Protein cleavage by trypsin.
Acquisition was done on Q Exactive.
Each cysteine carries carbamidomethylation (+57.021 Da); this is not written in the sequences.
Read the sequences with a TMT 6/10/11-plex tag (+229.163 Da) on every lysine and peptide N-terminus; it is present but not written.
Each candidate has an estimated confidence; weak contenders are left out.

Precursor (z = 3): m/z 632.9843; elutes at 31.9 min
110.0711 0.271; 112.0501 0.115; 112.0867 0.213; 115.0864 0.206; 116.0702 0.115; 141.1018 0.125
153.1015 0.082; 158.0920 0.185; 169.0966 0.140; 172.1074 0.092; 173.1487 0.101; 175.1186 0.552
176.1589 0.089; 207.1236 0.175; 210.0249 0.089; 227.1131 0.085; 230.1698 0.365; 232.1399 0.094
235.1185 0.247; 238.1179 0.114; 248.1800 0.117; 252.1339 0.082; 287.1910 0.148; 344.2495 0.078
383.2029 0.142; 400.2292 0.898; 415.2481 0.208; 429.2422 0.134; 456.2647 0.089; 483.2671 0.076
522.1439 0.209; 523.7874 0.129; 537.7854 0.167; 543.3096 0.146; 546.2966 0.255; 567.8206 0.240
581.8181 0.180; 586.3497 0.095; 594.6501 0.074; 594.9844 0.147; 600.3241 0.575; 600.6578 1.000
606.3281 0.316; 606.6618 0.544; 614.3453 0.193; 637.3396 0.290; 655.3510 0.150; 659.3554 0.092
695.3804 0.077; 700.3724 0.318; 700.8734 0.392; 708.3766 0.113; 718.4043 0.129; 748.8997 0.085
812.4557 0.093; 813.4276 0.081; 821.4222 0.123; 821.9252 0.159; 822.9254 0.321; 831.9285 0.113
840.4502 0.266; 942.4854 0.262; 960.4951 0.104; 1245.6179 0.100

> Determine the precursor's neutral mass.
Subtract 1.00728 from the m/z and multiply the result by 3: 1895.931 Da.

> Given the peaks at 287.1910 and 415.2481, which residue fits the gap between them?
A residue mass of 128.0586, that of glutamine (Q), matches the observed gap of 128.0571.

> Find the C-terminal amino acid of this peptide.
Arginine, i.e. R.

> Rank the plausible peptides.
GQAGASRPHAPGT(ph)PAGR (99%)

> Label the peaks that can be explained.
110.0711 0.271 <imm(H)>; 112.0501 0.115 <unknown>; 112.0867 0.213 <imm(R-NH3)>; 115.0864 0.206 <unknown>; 116.0702 0.115 <unknown>; 141.1018 0.125 <AP-CO internal>
153.1015 0.082 <unknown>; 158.0920 0.185 <y1-NH3>; 169.0966 0.140 <AP internal>; 172.1074 0.092 <unknown>; 173.1487 0.101 <unknown>; 175.1186 0.552 <y1>
176.1589 0.089 <unknown>; 207.1236 0.175 <PH-CO internal>; 210.0249 0.089 <unknown>; 227.1131 0.085 <unknown>; 230.1698 0.365 <whole tag>; 232.1399 0.094 <y2>
235.1185 0.247 <PH internal>; 238.1179 0.114 <unknown>; 248.1800 0.117 <unknown>; 252.1339 0.082 <unknown>; 287.1910 0.148 <b1>; 344.2495 0.078 <unknown>
383.2029 0.142 <y4-NH3>; 400.2292 0.898 <y4>; 415.2481 0.208 <b2>; 429.2422 0.134 <b7++>; 456.2647 0.089 <unknown>; 483.2671 0.076 <y5-H3PO4>
522.1439 0.209 <unknown>; 523.7874 0.129 <unknown>; 537.7854 0.167 <b9-NH3++>; 543.3096 0.146 <b4>; 546.2966 0.255 <b9++>; 567.8206 0.240 <unknown>
581.8181 0.180 <b10++>; 586.3497 0.095 <a5>; 594.6501 0.074 <unknown>; 594.9844 0.147 <unknown>; 600.3241 0.575 <prec-H3PO4+++>; 600.6578 1.000 <prec-H3PO4+++ 13C>
606.3281 0.316 <unknown>; 606.6618 0.544 <unknown>; 614.3453 0.193 <b5>; 637.3396 0.290 <y7-H3PO4>; 655.3510 0.150 <unknown>; 659.3554 0.092 <unknown>
695.3804 0.077 <unknown>; 700.3724 0.318 <b13-H3PO4++>; 700.8734 0.392 <b13-H3PO4++ 13C>; 708.3766 0.113 <y8-H3PO4>; 718.4043 0.129 <unknown>; 748.8997 0.085 <b14-H3PO4++>
812.4557 0.093 <unknown>; 813.4276 0.081 <unknown>; 821.4222 0.123 <unknown>; 821.9252 0.159 <unknown>; 822.9254 0.321 <unknown>; 831.9285 0.113 <unknown>
840.4502 0.266 <b7-NH3>; 942.4854 0.262 <y10-H3PO4>; 960.4951 0.104 <unknown>; 1245.6179 0.100 <unknown>